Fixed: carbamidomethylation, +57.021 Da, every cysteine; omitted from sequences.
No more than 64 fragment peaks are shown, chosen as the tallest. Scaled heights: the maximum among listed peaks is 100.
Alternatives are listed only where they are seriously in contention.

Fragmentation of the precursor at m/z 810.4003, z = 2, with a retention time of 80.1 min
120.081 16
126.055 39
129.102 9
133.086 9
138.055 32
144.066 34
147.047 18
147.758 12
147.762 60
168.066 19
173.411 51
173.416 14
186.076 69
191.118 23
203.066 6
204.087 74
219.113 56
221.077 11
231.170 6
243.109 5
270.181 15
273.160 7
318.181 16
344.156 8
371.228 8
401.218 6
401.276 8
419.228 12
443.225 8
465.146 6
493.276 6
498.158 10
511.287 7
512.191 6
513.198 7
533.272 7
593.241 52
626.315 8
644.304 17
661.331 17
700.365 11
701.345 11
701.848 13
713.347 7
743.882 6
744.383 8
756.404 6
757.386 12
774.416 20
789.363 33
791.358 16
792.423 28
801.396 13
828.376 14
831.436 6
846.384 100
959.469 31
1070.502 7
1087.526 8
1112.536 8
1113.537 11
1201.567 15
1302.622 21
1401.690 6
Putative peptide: FAVTNQIGPVKEDSD (0.99)
PTMs: none; Formula: C70H110N18O26; Monoisotopic mass: 1618.7839 Da; Precursor mass error: +1.3 ppm; Explained intensity: 50%; Bonds covered: 11 of 14; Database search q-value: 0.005; From protein: Nidogen-2 (NID2, Q14112); Location: 742-756; Taxon: Homo sapiens; Observed mass: 1618.786 Da; Peptide ends: one end was not made by the enzyme; Order taken from the database: F1-A2, P9-V10, E12-D13
Peak identities:
846.384 → y8
219.113 → b2
593.241 → y5
789.363 → y7
959.469 → y9
191.118 → a2
1302.622 → y12
774.416 → b7
644.304 → b6-NH3
661.331 → b6
318.181 → b3
120.081 → imm F
1201.567 → y11
828.376 → y8-H2O
801.396 → precursor-H2O(2+)
701.848 → y13(2+) isotope
419.228 → b4
757.386 → b7-NH3
221.077 → y2
700.365 → b13(2+)
701.345 → y13(2+)
344.156 → TNQ internal
1087.526 → y10
744.383 → b14(2+) isotope
443.225 → VTNQ internal
533.272 → b5
1070.502 → y10-NH3
203.066 → y2-H2O
743.882 → b14(2+)
465.146 → y4
756.404 → b7-H2O
831.436 → b8
401.218 → b4-H2O
1401.690 → y13
243.109 → NQ internal

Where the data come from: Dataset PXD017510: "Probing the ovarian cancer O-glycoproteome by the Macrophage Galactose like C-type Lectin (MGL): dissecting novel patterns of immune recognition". The sample comes from Homo sapiens. The study probes the ovarian cancer O-glycoproteome for Tn-carrying glycopeptides that bind the dendritic cell lectin MGL, using lectin weak affinity chromatography with MGL or VVA on glycoengineered ovarian cancer cells (COSMC knockout SimpleCells) and tumor tissues. These runs are VVA-enriched glycopeptides from total cell lysate or secretome of two ovarian cancer cell lines. Sample details: strain: OVCAR-3; material: secretome (conditioned culture medium); genotype: COSMC knockout (SimpleCell); medium: RPMI 1640 with 10% fetal calf serum; health: ovarian cancer; extract: VVA lectin weak affinity chromatography Tn-glycopeptide enrichment. Digestion of the proteins employed trypsin. Instrument: Orbitrap Fusion, HCD.